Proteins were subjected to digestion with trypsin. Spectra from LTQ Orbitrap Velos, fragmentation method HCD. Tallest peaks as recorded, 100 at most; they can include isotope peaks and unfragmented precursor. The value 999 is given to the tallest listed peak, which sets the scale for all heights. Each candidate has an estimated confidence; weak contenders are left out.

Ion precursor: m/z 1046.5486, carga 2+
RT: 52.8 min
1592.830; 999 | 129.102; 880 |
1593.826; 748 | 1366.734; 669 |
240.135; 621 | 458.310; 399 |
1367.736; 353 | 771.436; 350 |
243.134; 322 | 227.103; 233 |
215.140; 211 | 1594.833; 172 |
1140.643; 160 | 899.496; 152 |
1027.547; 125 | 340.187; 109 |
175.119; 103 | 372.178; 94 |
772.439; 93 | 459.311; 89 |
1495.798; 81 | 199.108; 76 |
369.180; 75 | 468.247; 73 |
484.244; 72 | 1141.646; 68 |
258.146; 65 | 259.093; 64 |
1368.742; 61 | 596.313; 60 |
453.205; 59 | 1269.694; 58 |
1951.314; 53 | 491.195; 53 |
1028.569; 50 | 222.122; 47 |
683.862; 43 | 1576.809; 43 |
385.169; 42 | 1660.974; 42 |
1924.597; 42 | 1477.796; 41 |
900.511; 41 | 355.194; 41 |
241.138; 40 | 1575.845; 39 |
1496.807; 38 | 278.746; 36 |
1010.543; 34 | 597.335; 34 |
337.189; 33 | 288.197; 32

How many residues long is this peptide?
18 residues in total.

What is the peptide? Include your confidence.
IEEKPEPELQQPTDAVIR [confident, 99%]

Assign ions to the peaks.
175.12 (y1), 199.11 (internal PT), 215.14 (a2), 227.10 (internal PE), 240.14 (internal EK-H2O), 241.14 (internal EK-H2O isotope), 243.13 (b2), 258.15 (internal EK), 259.09 (internal EE), 340.19 (internal PEL), 372.18 (b3), 458.31 (y4), 459.31 (y4 isotope), 468.25 (internal PELQ), 484.24 (internal EEKP), 683.86 (y12 2+), 771.44 (y7), 772.44 (y7 isotope), 899.50 (y8), 1027.55 (y9), 1140.64 (y10), 1141.65 (y10 isotope), 1269.69 (y11), 1366.73 (y12), 1367.74 (y12 isotope), 1368.74 (y12 2nd isotope), 1592.83 (y14), 1593.83 (y14 isotope), 1594.83 (y14 2nd isotope)